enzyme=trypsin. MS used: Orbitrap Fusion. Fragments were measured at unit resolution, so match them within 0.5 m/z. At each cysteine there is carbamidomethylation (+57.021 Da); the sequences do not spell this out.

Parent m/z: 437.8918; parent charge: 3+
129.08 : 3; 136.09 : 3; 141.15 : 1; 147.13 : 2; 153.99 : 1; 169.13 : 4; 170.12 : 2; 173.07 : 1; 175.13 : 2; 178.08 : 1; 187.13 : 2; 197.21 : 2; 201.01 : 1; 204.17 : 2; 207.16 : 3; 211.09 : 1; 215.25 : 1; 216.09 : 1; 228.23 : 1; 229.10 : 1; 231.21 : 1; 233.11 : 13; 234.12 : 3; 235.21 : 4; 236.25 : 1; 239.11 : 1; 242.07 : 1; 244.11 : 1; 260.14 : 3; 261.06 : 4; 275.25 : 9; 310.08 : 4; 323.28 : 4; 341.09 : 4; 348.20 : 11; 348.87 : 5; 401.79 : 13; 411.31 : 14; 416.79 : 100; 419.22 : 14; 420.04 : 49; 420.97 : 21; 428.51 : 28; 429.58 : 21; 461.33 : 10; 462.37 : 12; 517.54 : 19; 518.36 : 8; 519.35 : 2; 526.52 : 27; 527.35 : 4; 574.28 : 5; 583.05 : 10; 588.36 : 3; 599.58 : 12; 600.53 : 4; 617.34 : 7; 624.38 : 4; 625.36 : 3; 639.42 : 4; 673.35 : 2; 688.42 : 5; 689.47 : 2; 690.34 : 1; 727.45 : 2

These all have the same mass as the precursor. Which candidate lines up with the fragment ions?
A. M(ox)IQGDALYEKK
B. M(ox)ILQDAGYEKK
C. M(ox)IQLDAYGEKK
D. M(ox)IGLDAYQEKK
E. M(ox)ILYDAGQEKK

C, i.e. M(ox)IQLDAYGEKK. Series b and y, matched ions: 7 for A, 9 for B, 12 for C, 7 for D and 5 for E.

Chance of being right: 99%
Ion assignments: imm. Y (136.09), y1 (147.13), a2 (233.11), b2 (261.06), y2 (275.25), y6(2+) (348.20), y4 (461.33), y8(2+) (462.37), y9-H2O(2+) (517.54), y9(2+) (526.52), y10(2+) (583.05), b5 (617.34), y5 (624.38), b6 (688.42), b6+i (689.47)